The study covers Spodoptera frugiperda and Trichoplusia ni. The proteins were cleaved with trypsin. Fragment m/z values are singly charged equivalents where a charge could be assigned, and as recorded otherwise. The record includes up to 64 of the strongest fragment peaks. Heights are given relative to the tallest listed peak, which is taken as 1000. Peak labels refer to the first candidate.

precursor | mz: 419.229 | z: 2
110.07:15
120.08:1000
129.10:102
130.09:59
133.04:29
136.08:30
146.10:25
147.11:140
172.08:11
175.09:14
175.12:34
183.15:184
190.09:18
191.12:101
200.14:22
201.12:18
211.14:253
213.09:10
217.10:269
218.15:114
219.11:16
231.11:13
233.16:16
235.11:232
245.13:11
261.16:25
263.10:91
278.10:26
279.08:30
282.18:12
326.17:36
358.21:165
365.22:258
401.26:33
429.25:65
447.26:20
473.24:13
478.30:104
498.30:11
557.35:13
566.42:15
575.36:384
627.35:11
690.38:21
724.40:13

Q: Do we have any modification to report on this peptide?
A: No, none.

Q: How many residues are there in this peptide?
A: Length: 7 residues.

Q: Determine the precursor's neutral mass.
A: Multiplying (m/z − 1.00728) by 2 gives a neutral mass of 836.443 Da.

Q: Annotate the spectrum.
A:
| m/z | ion |
|---|---|
| 147.11 | y1 +K |
| 218.15 | y2 +A |
| 365.22 | y3 +F |
| 478.30 | y4 +L |
| 575.36 | y5 +P |
| 690.38 | y6 +D |
| 263.10 | b2 +FD |
| 473.24 | b4 +PL |
| 129.10 | y1-H2O |
| 130.09 | y1-NH3 |
| 200.14 | y2-H2O |
| 201.12 | y2-NH3 |
| 235.11 | a2 |
| 183.15 | int(PL-CO) |
| 191.12 | int(FA-CO) |
| 211.14 | int(PL) |
| 213.09 | int(DP) |
| 219.11 | int(FA) |
| 233.16 | int(LF-CO) |
| 261.16 | int(LF) |
| 326.17 | int(DPL) |
| 358.21 | int(PLF) |
| 429.25 | int(PLFA) |
| 120.08 | Imm-F |

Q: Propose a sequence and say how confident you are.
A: FDPLFAK, 0.99